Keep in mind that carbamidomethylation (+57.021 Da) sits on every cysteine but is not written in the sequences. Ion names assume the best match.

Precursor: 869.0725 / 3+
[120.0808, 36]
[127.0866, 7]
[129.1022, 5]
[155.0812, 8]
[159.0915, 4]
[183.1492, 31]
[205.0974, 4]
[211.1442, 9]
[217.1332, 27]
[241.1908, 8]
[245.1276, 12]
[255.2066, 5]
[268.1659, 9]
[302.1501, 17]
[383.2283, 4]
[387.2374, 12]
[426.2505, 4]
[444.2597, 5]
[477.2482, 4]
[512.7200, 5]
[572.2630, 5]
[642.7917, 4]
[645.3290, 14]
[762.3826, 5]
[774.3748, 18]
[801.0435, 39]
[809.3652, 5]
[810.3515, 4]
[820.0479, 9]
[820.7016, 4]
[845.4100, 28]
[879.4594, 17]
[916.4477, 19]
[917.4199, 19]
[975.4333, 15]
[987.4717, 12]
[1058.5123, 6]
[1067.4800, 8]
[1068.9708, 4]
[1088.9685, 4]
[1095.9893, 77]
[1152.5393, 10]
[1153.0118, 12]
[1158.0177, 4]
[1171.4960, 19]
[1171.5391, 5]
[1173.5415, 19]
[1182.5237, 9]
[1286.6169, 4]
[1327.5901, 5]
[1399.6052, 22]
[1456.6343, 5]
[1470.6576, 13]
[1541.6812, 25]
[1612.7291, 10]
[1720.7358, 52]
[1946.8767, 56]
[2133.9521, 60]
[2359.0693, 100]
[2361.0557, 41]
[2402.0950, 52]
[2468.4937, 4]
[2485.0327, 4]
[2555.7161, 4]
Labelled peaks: 120.0808 (imm F); 129.1022 (y1-H2O); 159.0915 (imm W); 205.0974 (b2); 268.1659 (internal GPL); 302.1501 (b3); 477.2482 (y4); 762.3826 (y6); 801.0435 (y20^3); 810.3515 (y13^2); 820.0479 (y21^3); 917.4199 (y15^2); 1067.4800 (y17^2); 1095.9893 (y18^2); 1152.5393 (y19^2); 1327.5901 (y11); 1456.6343 (y12); 1720.7358 (y14); 2133.9521 (y17)
ID: FGPLGWNITYEFSESDRECGLK, 0.99
Theoretical neutral mass: 2604.1955 Da; Mass error: +0.1 ppm; Explained intensity: 35%; Bonds covered: 12 of 21; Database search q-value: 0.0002; Protein match: Dynein heavy chain at 16F (Dhc16F, Q9VWZ3); Protein positions: 3623-3644
Likely co-fragmented peptide: FPPTFEEEHGFIDAAAAEAEAQAR, charge 3, m/z 868.73; its peaks: 245.1276 (b2); 645.3290 (y6); 774.3748 (y7); 845.4100 (y8); 916.4477 (y9); 1171.4960 (b10); 1173.5415 (y12)

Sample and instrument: The specimen is from Drosophila melanogaster. Sperm in LDS buffer with reducing agent, 1D SDS-PAGE, in-gel trypsin digestion; nano C18 EASY-spray column, 120 min acetonitrile gradient; Q Exactive, data-dependent Top 20 MS/MS. Experimental condition: strain: w1118; material: sperm from seminal vesicles; time: 7 days old; medium: cornmeal medium. Cleaved with trypsin. Instrument: Q Exactive.